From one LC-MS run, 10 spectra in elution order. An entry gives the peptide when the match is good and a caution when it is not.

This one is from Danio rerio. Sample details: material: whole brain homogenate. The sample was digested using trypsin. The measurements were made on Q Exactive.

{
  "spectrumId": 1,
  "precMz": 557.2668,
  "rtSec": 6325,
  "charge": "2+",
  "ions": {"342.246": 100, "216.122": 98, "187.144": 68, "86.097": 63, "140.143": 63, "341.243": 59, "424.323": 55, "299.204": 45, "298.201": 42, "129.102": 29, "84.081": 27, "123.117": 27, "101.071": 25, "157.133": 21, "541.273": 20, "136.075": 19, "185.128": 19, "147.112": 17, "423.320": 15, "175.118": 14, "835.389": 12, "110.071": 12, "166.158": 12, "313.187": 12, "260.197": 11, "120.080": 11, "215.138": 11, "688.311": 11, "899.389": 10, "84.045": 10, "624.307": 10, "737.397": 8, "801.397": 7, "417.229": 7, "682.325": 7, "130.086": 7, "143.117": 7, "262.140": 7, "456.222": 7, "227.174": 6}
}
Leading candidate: TINDFTM(ox)QK
Posterior probability: 90%
Modified residues: oxidation on M7; Calculated monoisotopic mass: 1112.5172 Da; Explained intensity: 29%; Order not shown by the fragments: T1-I2, N3-Q8
Annotation: 84.045 is imm. Q-NH3, 84.081 is imm. K-NH3, 86.097 is imm. L/I, 101.071 is imm. Q, 120.080 is imm. F, 129.102 is y1-H2O+, 130.086 is y1-NH3+, 147.112 is y1+, 187.144 is a2+, 215.138 is b2+, 835.389 is y7-CH4SO+, 899.389 is y7+
Likely also present: IAQIM(ox)GPPDR (2+), giving 175.118 is y1+, 185.128 is b2+, 313.187 is b3+, 541.273 is y5+, 688.311 is y6+, 801.397 is y7+

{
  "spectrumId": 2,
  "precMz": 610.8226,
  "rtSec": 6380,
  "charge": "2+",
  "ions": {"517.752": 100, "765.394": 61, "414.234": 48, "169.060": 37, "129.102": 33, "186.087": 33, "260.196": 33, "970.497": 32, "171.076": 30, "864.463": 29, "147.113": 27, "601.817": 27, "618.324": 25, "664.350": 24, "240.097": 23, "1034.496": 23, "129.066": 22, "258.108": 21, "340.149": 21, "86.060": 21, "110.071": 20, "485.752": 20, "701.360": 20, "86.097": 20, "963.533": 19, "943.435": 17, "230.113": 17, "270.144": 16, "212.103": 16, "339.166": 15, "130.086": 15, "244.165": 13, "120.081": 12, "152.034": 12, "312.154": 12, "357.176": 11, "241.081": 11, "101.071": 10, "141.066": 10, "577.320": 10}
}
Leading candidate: QEVVTSTTDLK
Posterior probability: 99%
Modified residues: none; Calculated monoisotopic mass: 1219.6296 Da; Explained intensity: 46%; Order not shown by the fragments: Q1-E2, T7-D9
Annotation: 86.097 is imm. L/I, 101.071 is a1+, 129.102 is y1-H2O+, 130.086 is y1-NH3+, 147.113 is y1+, 230.113 is a2+, 240.097 is b2-H2O+, 241.081 is b2-NH3+, 258.108 is b2+, 260.196 is y2+, 339.166 is b3-H2O+, 340.149 is b3-NH3+, 357.176 is b3+, 577.320 is y5+, 601.817 is p-H2O++, 664.350 is y6+, 765.394 is y7+, 864.463 is y8+, 943.435 is b9-H2O+, 963.533 is y9+

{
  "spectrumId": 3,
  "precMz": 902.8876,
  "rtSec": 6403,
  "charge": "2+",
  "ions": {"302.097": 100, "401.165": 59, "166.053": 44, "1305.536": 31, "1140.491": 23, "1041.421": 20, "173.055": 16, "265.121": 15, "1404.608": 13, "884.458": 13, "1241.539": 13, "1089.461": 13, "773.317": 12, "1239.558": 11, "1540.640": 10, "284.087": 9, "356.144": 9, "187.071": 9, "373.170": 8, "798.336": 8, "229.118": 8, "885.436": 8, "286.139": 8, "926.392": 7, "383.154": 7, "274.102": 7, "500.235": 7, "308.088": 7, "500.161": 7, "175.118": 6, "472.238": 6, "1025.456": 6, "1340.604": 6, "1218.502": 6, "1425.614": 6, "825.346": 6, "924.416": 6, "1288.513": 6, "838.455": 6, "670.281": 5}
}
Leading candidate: DGEVVSESTQHQQDVM(ox)
Posterior probability: 99%
Modified residues: oxidation on M16; Calculated monoisotopic mass: 1803.7581 Da; Explained intensity: 75%; Order not shown by the fragments: D1-G2, S8-Q10, H11-Q13
Annotation: 166.053 is y1+, 173.055 is b2+, 187.071 is GE internal, 229.118 is EV internal, 265.121 is y2+, 274.102 is a3+, 284.087 is b3-H2O+, 286.139 is GEV internal, 302.097 is b3+, 373.170 is a4+, 383.154 is b4-H2O+, 401.165 is b4+, 472.238 is a5+, 500.235 is b5+, 773.317 is y6+, 1025.456 is y9-CH4SO+, 1089.461 is y9+, 1218.502 is y10+, 1241.539 is y11-CH4SO+, 1288.513 is y11-NH3+, 1305.536 is y11+, 1340.604 is y12-CH4SO+, 1404.608 is y12+, 1425.614 is b13+, 1540.640 is b14+

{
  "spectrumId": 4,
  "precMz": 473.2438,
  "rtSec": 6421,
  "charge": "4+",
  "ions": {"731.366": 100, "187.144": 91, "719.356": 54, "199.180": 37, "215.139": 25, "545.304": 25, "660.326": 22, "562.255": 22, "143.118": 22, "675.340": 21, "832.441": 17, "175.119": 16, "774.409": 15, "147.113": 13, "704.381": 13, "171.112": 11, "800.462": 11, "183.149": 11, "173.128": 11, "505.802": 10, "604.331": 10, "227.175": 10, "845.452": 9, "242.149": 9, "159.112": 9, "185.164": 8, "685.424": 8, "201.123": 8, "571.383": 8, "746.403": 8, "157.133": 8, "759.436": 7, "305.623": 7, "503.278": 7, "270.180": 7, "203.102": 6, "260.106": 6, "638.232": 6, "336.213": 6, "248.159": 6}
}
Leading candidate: M(ox)HESHLEPIEARPLSK
Posterior probability: 90%
Modified residues: oxidation on M1; Calculated monoisotopic mass: 1888.9465 Da; Explained intensity: 7%; Order not shown by the fragments: M1-H5, L6-E7, P8-I9, A11-S15
Annotation: 147.113 is y1+, 336.213 is y6++, 505.802 is y9++, 638.232 is b5+, 800.462 is y7+
Likely also present: GIVINTGDR (2+), giving 171.112 is b2+, 175.119 is y1+, 270.180 is b3+, 562.255 is y5+, 675.340 is y6+, 774.409 is y7+

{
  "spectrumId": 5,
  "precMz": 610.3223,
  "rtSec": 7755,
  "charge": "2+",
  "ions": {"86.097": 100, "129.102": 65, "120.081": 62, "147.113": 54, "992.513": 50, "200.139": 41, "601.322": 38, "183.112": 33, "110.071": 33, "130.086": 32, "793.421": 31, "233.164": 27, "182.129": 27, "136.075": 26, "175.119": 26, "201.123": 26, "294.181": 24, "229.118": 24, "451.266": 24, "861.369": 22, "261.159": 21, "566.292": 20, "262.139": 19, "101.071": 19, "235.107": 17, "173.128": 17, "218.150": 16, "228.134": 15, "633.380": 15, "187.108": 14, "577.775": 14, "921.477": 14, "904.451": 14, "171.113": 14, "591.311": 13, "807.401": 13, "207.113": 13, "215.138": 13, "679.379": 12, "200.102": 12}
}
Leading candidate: FLVANGADVDAK
Posterior probability: 65%
Next best: VAEIPFNSTNK (5%)
Another sequence also explains some of the peaks.
Annotation under the best match: 86.097 is imm. L/I, 120.081 is imm. F, 129.102 is y1-H2O+, 130.086 is y1-NH3+, 147.113 is y1+, 200.139 is y2-H2O+, 201.123 is y2-NH3+, 218.150 is y2+, 233.164 is a2+, 261.159 is b2+, 601.322 is p-H2O++

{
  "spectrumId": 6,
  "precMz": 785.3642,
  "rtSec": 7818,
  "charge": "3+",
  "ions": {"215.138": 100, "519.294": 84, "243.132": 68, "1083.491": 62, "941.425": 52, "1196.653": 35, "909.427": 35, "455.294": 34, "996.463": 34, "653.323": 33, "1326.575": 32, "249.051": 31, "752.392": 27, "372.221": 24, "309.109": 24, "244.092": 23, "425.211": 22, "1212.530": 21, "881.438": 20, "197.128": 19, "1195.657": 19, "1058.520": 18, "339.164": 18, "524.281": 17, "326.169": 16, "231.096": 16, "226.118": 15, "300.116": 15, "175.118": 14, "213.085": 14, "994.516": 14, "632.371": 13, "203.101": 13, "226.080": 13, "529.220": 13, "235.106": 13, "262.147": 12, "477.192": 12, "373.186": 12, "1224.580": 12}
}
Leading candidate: IETEPSDTQENDDFTLPM(ox)KK
Posterior probability: 90%
Modified residues: oxidation on M18; Calculated monoisotopic mass: 2353.0631 Da; Explained intensity: 42%; Order not shown by the fragments: I1-E2, T3-E4, P5-E10, N11-T15, P17-K20
Annotation: 215.138 is a2+, 243.132 is b2+, 300.116 is PSD internal, 326.169 is b3-H2O+, 373.186 is PM(ox)K internal, 455.294 is y4-CH4SO+, 519.294 is y4+, 529.220 is PSDTQ internal, 632.371 is y5+, 909.427 is y16-CH4SO++, 941.425 is y16++, 1224.580 is y10+
Likely also present: EINESDEVEVYSR (2+), giving 175.118 is y1+, 262.147 is y2+, 425.211 is y3+, 524.281 is y4+, 653.323 is y5+, 752.392 is y6+, 996.463 is y8+, 1083.491 is y9+, 1212.530 is y10+, 1326.575 is y11+

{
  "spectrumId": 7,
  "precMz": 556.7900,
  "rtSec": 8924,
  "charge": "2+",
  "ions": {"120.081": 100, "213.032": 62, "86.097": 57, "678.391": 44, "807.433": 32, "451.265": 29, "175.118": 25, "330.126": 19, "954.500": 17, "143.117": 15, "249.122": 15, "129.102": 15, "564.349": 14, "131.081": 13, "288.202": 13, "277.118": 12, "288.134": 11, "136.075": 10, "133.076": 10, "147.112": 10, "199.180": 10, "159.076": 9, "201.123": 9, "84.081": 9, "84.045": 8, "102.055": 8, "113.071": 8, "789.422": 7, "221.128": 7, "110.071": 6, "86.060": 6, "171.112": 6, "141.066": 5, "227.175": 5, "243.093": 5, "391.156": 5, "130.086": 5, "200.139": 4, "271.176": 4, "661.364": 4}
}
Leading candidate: GTFENIYLR
Posterior probability: 99%
Modified residues: none; Calculated monoisotopic mass: 1111.5662 Da; Explained intensity: 68%; Order not shown by the fragments: G1-T2
Annotation: 84.045 is imm. E-H2O, 86.097 is imm. L/I, 102.055 is imm. E, 120.081 is imm. F, 131.081 is a2+, 136.075 is imm. Y, 141.066 is b2-H2O+, 159.076 is b2+, 175.118 is y1+, 221.128 is TF-CO internal, 249.122 is TF internal, 271.176 is y2-NH3+, 277.118 is FE internal, 288.134 is b3-H2O+, 288.202 is y2+, 451.265 is y3+, 564.349 is y4+, 661.364 is y5-NH3+, 678.391 is y5+, 789.422 is y6-H2O+, 807.433 is y6+, 954.500 is y7+

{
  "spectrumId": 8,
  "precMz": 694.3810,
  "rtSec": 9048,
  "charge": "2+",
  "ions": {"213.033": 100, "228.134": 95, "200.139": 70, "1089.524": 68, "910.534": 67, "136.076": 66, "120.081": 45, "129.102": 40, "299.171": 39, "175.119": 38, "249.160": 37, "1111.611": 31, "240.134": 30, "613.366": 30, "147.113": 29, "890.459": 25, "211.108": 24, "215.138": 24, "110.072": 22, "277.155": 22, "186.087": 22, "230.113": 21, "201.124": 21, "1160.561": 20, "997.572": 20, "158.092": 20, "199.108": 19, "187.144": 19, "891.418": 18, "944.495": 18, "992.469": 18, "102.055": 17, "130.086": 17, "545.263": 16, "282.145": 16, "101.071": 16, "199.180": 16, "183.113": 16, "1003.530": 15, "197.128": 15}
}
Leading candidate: IYNSPSLPVIER
Posterior probability: 90%
Modified residues: none; Calculated monoisotopic mass: 1386.7507 Da; Explained intensity: 28%; Order not shown by the fragments: I1-Y2, P5-L7, P8-E11
Annotation: 102.055 is imm. E, 136.076 is imm. Y, 158.092 is y1-NH3+, 175.119 is y1+, 249.160 is a2+, 277.155 is b2+, 613.366 is y5+, 910.534 is y8+, 997.572 is y9+, 1111.611 is y10+
Likely also present: NLAPTWDDLSQK (2+), giving 147.113 is y1+, 228.134 is b2+, 299.171 is b3+, 891.418 is y7+, 992.469 is y8+, 1089.524 is y9+, 1160.561 is y10+

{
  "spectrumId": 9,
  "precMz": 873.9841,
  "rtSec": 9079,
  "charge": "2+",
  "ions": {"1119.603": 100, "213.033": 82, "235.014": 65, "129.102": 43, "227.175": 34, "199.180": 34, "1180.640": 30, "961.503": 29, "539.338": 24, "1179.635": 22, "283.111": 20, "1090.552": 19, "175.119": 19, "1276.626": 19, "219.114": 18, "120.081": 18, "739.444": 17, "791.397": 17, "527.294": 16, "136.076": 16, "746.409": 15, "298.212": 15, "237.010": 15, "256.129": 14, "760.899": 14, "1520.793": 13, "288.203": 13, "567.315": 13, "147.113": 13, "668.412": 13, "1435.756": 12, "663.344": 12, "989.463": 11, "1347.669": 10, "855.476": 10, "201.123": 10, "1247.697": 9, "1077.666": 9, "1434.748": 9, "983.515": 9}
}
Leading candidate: ILASDKPYITVEELR
Posterior probability: 99%
Modified residues: none; Calculated monoisotopic mass: 1745.9564 Da; Explained intensity: 32%; Order not shown by the fragments: S4-D5, P7-I9, T10-E13
Annotation: 136.076 is imm. Y, 175.119 is y1+, 199.180 is a2+, 227.175 is b2+, 288.203 is y2+, 298.212 is b3+, 746.409 is y6+, 760.899 is y13++, 1119.603 is y9+, 1247.697 is y10+, 1520.793 is y13+
Likely also present: AVTEAWEGLQSATQTR (2+), giving 663.344 is y6+, 791.397 is y7+, 961.503 is y9+, 1090.552 is y10+, 1276.626 is y11+, 1347.669 is y12+

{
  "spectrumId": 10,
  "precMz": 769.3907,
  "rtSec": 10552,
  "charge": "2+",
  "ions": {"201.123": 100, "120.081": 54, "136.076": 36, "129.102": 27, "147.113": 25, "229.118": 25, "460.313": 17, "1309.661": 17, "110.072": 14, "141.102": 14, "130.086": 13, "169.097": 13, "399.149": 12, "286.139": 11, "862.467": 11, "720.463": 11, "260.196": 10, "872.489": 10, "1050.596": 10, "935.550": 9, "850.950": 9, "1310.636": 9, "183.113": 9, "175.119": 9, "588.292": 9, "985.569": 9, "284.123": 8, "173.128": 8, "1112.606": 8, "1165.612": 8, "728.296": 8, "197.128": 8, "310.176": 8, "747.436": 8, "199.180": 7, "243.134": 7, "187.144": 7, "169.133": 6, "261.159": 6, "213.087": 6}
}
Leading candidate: DLGSDDSQFLSLLK
Posterior probability: 99%
Modified residues: none; Calculated monoisotopic mass: 1536.7672 Da; Explained intensity: 58%; Order not shown by the fragments: D1-L2, S7-Q8, F9-L10, S11-L12
Annotation: 120.081 is imm. F, 129.102 is y1-H2O+, 130.086 is y1-NH3+, 147.113 is y1+, 201.123 is a2+, 229.118 is b2+, 260.196 is y2+, 261.159 is FL internal, 286.139 is b3+, 460.313 is y4+, 720.463 is y6+, 935.550 is y8+, 1050.596 is y9+, 1165.612 is y10+, 1309.661 is y12+